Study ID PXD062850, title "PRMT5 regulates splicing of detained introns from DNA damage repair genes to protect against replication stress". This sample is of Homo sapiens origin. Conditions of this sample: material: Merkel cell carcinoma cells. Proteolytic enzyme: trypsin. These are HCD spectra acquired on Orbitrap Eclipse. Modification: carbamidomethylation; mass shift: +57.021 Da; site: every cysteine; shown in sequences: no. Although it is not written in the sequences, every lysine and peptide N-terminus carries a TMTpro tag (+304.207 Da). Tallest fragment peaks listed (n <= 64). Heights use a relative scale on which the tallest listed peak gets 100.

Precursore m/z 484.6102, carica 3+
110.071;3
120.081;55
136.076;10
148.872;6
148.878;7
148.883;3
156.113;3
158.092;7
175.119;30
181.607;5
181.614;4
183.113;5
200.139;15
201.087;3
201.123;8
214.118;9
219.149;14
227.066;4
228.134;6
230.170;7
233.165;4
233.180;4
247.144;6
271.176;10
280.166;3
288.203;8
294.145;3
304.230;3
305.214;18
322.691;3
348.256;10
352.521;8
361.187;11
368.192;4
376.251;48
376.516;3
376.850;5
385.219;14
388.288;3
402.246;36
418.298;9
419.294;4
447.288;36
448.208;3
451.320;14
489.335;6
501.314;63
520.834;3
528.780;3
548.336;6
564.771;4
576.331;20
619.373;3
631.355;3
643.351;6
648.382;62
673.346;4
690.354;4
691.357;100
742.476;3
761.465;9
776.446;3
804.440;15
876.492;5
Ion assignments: 691.36 b4+, 501.31 y4+, 648.38 y5+, 120.08 imm. F, 376.25 b1+, 402.25 y3+, 447.29 b2+, 175.12 y1+, 576.33 b3+, 305.21 cleaved tag, 804.44 b5+, 200.14 int. NI-CO, 219.15 int. FV-CO, 385.22 y3-NH3+, 361.19 int. FVN, 348.26 a1+, 271.18 y2-NH3+, 214.12 int. VN, 761.47 y6+, 288.20 y2+, 158.09 y1-NH3+, 548.34 a3+, 247.14 int. FV, 228.13 int. NI, 876.49 y7+, 419.29 a2+, 673.35 b4-H2O+, 776.45 a5+, 201.09 int. AE, 631.36 y5-NH3+
Peptide matches:
- AAEDLFVNIR (99%)
Modified residues: only the fixed ones; Theoretical neutral mass: 1450.8105 Da; Precursor error: -1.2 ppm; Explained intensity: 80%; Bond coverage: 9 of 9; Organism: Homo sapiens; Stretches of unproven order: none